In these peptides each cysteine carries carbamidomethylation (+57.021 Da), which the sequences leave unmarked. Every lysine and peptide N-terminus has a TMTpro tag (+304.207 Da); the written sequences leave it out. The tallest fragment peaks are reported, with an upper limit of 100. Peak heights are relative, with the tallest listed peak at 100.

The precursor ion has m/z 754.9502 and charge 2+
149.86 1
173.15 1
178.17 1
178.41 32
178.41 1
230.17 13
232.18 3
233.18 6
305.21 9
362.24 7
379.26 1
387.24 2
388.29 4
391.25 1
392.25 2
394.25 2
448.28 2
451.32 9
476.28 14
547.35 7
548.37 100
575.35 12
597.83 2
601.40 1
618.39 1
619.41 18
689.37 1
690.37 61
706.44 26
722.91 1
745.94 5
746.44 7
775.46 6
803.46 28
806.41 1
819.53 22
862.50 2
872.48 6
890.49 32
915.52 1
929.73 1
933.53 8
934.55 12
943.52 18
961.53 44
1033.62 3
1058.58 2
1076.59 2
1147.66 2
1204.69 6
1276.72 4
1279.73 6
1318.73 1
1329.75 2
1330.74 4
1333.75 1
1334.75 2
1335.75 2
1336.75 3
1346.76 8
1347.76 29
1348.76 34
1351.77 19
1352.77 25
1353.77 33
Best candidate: GNVDISAPK
Est. probability: 99%
Could also be: none found
Error: +0.2 ppm
Intensity explained: 64%
Backbone bonds with an ion: 8 of 8
Protein match: Neuroblast differentiation-associated protein AHNAK (AHNAK, Q09666)
Protein positions: 1083-1091
Taxon: Homo sapiens
Measured neutral mass: 1507.886 Da
Interpreted peaks: 451.32 y1, 548.37 y2, 619.41 y3, 706.44 y4, 819.53 y5, 934.55 y6, 1033.62 y7, 1147.66 y8, 362.24 b1, 476.28 b2, 575.35 b3, 690.37 b4, 803.46 b5, 890.49 b6, 961.53 b7, 1058.58 b8, 601.40 y3-H2O, 872.48 b6-H2O, 943.52 b7-H2O, 448.28 a2, 547.35 a3, 775.46 a5, 862.50 a6, 933.53 a7, 745.94 p-H2O++, 746.44 p-NH3++, 305.21 whole tag

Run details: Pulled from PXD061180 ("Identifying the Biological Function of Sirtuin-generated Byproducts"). Taxon: Homo sapiens. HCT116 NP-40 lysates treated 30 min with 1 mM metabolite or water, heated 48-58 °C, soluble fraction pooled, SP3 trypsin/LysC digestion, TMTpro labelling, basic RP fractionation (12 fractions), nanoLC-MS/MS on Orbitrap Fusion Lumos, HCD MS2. Sample conditions: strain: HCT116; material: cell lysate; extract: soluble fraction after 48-58 °C heat gradient; multiplexed treatments: water control, O-acetyl-ADP-ribose, ADP-ribose, nicotinamide, NAD, AMP (1 mM each). Proteins were proteolysed with trypsin. Precursors were fragmented using HCD; instrument: Orbitrap Fusion Lumos.